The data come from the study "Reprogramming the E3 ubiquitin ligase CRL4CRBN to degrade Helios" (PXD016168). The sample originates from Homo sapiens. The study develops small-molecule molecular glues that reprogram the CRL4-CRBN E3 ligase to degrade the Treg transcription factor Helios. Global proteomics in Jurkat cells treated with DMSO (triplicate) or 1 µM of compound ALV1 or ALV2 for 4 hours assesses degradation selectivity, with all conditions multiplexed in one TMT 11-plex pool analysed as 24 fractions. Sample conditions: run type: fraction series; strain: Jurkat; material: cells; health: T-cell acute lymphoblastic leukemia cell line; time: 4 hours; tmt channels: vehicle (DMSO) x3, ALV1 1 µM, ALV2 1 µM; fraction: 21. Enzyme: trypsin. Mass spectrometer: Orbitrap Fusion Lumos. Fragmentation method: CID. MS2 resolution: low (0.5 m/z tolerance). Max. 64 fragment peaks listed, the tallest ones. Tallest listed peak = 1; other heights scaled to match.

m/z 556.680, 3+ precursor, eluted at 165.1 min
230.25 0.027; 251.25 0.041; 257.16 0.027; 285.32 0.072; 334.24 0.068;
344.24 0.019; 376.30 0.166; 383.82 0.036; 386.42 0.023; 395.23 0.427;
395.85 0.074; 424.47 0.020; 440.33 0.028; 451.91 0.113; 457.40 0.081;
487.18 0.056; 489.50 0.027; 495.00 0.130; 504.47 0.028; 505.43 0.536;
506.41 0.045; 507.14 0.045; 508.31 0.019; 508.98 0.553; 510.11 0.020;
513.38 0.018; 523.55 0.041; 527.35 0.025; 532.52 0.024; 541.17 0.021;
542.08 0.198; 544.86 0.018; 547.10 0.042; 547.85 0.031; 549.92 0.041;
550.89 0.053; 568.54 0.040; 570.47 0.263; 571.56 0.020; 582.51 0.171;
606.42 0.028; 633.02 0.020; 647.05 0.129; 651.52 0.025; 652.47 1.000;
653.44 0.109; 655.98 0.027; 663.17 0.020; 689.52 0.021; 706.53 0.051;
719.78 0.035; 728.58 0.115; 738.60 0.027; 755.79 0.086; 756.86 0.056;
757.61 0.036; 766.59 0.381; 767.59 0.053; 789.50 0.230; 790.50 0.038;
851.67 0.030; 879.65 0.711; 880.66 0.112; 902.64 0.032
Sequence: [+229.1629]-NLLPVLHFEK[+229.1629] (very strong, 99%)
Modified residues: a TMT 6/10/11-plex tag on the N-terminus and a TMT 6/10/11-plex tag on K10
Chemical formula: C74[13C]8H132N16[15N]2O18
Backbone bonds with an ion: 8 of 9
From protein: F-box only protein 5 (FBXO5, Q9UKT4)
Order not shown by the fragments: P4-V5
What each peak is:
  652.47 y3
  879.65 b6
  508.98 b7²⁺
  505.43 y2
  395.23 y4²⁺
  766.59 b5
  570.47 b3
  789.50 y4
  582.51 b8²⁺
  376.30 y1
  647.05 b9²⁺
  451.91 y5²⁺
  880.66 b6 isotope
  653.44 y3 isotope
  457.40 b2
  767.59 b5 isotope
  506.41 y2 isotope
  549.92 y7²⁺
  790.50 y4 isotope
  383.82 b5²⁺
  902.64 y5
  606.42 y8²⁺
  571.56 b3 isotope
  344.24 b1